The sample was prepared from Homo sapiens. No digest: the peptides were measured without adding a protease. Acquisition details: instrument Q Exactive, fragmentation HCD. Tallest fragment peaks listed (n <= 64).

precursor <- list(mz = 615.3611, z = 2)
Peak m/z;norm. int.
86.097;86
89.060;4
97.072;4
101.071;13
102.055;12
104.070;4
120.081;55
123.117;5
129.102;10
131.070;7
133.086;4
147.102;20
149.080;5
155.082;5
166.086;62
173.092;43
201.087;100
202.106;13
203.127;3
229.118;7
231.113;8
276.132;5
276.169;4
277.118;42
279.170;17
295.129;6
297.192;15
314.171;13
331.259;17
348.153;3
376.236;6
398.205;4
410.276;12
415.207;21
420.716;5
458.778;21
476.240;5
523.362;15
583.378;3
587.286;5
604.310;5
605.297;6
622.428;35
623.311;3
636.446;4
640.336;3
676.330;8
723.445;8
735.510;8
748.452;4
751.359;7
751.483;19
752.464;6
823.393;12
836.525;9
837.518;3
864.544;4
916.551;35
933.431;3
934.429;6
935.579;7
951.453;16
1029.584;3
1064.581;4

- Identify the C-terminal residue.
  F (phenylalanine).

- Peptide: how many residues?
  11 residues.

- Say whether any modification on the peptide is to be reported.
  The answer is no.

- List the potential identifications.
  AELPAKILVEF [0.99]

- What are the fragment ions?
  166.086 is y1 +F | 295.129 is y2 +E | 916.551 is y8 | 458.778 is y8^2+ | 201.087 is b2 +AE | 314.171 is b3 +L | 723.445 is b7 | 836.525 is b8 +L | 277.118 is y2-H2O | 173.092 is a2 | 229.118 is internal VE | 297.192 is internal PAK | 410.276 is internal LPAK | 523.362 is internal PAKIL | 622.428 is internal PAKILV | 86.097 is Imm-L/I | 102.055 is Imm-E | 120.081 is Imm-F
Apparently also in the isolation window: AEFKEAFQLF, 2+, precursor 615.32. Ions: 279.170 is y2 | 348.153 is b3 | 605.297 is b5 | 676.330 is b6 | 823.393 is b7 | 951.453 is b8